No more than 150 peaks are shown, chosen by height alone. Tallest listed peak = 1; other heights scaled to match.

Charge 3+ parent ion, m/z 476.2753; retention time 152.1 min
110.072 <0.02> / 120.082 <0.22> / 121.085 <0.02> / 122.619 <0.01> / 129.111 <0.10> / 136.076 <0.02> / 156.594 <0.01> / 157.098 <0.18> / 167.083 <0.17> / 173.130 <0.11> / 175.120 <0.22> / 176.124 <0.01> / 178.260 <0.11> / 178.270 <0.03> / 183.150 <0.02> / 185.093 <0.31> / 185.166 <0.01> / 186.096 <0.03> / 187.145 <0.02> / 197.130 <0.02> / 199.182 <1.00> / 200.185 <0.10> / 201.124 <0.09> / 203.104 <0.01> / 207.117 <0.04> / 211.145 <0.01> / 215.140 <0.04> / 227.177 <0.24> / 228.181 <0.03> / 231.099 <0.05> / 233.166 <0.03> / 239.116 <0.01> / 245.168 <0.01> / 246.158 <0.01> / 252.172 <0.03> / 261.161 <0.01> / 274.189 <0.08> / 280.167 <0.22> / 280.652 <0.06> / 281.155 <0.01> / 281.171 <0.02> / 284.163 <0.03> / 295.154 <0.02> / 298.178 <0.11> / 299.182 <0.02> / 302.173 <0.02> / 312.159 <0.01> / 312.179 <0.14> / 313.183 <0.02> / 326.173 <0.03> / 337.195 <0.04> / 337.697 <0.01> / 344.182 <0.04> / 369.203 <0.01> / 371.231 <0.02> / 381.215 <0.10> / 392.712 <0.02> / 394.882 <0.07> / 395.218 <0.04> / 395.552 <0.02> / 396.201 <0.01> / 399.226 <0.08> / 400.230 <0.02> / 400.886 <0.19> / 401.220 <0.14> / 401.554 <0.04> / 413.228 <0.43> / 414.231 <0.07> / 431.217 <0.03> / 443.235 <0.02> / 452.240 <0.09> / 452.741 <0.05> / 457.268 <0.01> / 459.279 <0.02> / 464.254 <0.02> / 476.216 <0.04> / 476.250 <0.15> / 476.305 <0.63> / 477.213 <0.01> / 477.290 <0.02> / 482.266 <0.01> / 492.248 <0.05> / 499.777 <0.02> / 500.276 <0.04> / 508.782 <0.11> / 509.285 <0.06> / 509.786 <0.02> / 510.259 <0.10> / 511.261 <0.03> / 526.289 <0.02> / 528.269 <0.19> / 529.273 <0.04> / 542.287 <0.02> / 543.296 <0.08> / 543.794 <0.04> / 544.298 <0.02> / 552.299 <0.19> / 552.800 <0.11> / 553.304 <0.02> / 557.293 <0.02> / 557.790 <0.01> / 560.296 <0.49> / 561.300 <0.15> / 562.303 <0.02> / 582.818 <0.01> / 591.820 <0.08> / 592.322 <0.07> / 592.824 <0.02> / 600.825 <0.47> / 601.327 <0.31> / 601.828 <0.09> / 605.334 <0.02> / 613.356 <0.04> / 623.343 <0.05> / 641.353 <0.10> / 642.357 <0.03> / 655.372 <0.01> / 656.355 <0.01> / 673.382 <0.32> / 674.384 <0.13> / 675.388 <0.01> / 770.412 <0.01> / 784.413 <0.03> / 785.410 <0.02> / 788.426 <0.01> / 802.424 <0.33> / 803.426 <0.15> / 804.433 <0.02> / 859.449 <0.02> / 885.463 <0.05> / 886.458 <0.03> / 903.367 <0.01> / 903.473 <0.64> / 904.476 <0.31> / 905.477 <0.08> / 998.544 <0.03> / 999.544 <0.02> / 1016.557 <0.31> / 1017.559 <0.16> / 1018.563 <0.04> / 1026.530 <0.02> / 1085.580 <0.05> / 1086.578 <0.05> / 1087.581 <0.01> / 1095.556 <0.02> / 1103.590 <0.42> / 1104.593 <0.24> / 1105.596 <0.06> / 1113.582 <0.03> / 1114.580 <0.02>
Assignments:
175.120 y1 +R
312.179 y2 +H
156.594 y2^2
413.228 y3 +T
207.117 y3^2
560.296 y4 +F
280.652 y4^2
673.382 y5 +L
337.195 y5^2
802.424 y6 +E
903.473 y7 +T
452.240 y7^2
1016.557 y8 +L
508.782 y8^2
1103.590 y9 +S
552.299 y9^2
600.825 y10^2 +P
400.886 y10^3
227.177 b2 +LL
295.154 y2-17
395.218 y3-18
396.201 y3-17
542.287 y4-18
655.372 y5-18
656.355 y5-17
784.413 y6-18
392.712 y6-18^2
885.463 y7-18
443.235 y7-18^2
998.544 y8-18
499.777 y8-18^2
1085.580 y9-18
543.296 y9-18^2
591.820 y10-18^2
199.182 a2
157.098 PS-28 internal
167.083 PS-18 internal
173.130 SL-28 internal
183.150 LP-28 internal
185.093 PS internal
187.145 LT-28 internal
197.130 LT-18 internal
201.124 SL internal
203.104 TE-28 internal
211.145 LP internal
215.140 LT internal
231.099 TE internal
233.166 LF-28 internal
239.116 TH internal
261.161 LF internal
280.167 LPS-18 internal
284.163 SLT-18 internal
298.178 LPS internal
302.173 SLT internal
326.173 LTE-18 internal
344.182 LTE internal
399.226 PSLT internal
431.217 SLTE internal
457.268 LTEL internal
528.269 PSLTE internal
641.353 PSLTEL internal
110.072 imm. H
120.082 imm. F
121.085 imm. F isotope
176.124 y1 isotope
186.096 PS internal isotope
200.185 a2 isotope
228.181 b2 isotope
281.155 y4^2 isotope
281.171 LPS-18 internal isotope
299.182 LPS internal isotope
313.183 y2 isotope
337.697 y5^2 isotope
400.230 PSLT internal isotope
401.220 y10^3 isotope
401.554 y10^3 2nd isotope
414.231 y3 isotope
452.741 y7^2 isotope
509.285 y8^2 isotope
509.786 y8^2 2nd isotope
529.273 PSLTE internal isotope
543.794 y9-18^2 isotope
544.298 y9-18^2 2nd isotope
552.800 y9^2 isotope
553.304 y9^2 2nd isotope
561.300 y4 isotope
562.303 y4 2nd isotope
592.322 y10-18^2 isotope
592.824 y10-18^2 2nd isotope
601.327 y10^2 isotope
601.828 y10^2 2nd isotope
642.357 PSLTEL internal isotope
674.384 y5 isotope
675.388 y5 2nd isotope
785.410 y6-18 isotope
803.426 y6 isotope
804.433 y6 2nd isotope
886.458 y7-18 isotope
904.476 y7 isotope
905.477 y7 2nd isotope
999.544 y8-18 isotope
1017.559 y8 isotope
1018.563 y8 2nd isotope
1086.578 y9-18 isotope
1087.581 y9-18 2nd isotope
1104.593 y9 isotope
1105.596 y9 2nd isotope
Top candidate: LLPSLTELFTHR
Match confidence: firm
Formula: C66H107N17O18; Precursor error: +4.2 ppm; Protein match: Electron transfer flavoprotein alpha subunit protein (RHE_PD00225, Q8KIN9); Residues: 347-358; Organism: Rhizobium etli; Order taken from the database: none

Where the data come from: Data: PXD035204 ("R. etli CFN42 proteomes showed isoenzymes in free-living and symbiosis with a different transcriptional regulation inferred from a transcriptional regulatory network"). Sampled organism(s): Rhizobium etli CFN 42. Conditions of this sample: strain: CFN42; material: bacteroids from root nodules; setting: symbiosis with Phaseolus vulgaris; time: 18 days post-inoculation. Digestion of the proteins employed trypsin. Which instrument and fragmentation? LTQ and HCD.